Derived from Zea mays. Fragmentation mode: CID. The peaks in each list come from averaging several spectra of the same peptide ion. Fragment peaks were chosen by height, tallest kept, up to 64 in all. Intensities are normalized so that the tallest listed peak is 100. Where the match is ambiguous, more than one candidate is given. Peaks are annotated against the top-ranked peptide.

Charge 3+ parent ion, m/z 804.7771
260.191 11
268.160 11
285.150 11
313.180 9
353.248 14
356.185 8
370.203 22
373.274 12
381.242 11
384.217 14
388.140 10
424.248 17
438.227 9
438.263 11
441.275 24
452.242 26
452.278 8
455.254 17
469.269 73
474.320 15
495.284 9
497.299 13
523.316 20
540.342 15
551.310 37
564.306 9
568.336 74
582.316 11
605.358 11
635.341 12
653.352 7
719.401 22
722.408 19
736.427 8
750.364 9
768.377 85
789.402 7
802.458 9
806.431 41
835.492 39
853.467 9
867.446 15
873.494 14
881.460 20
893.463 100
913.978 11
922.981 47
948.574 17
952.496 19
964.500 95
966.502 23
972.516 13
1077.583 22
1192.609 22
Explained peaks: 260.191 is y2 | 268.160 is internal-PGL | 285.150 is internal-ANV | 313.180 is internal-NVV | 370.203 is b4 | 373.274 is y3 | 381.242 is internal-PGLI | 384.217 is internal-ANVV | 438.227 is y8-H2O(2+) | 438.263 is internal-PGLIG | 441.275 is a5 | 452.242 is b5-NH3 | 469.269 is b5 | 474.320 is y4 | 495.284 is internal-PGLIGG | 540.342 is a6 | 551.310 is b6-NH3 | 568.336 is b6 | 605.358 is y5 | 719.401 is y6 | 722.408 is b8 | 789.402 is y16(2+) | 806.431 is y7 | 835.492 is b9 | 893.463 is y8 | 913.978 is y19-H2O(2+) | 922.981 is y19(2+) | 948.574 is b10 | 964.500 is y9 | 972.516 is y20(2+) | 1077.583 is y10 | 1192.609 is y11
Peptide call: ALANVVPGLIGGSADLASSNMTLLK
Confidence in the match: firm, 99%
Competing matches: none
Mods: none
Formula: C105H182N28O34S
Bonds covered: 16 of 24
Source protein: Transketolase, chloroplastic (Q7SIC9)
Protein positions: 378-402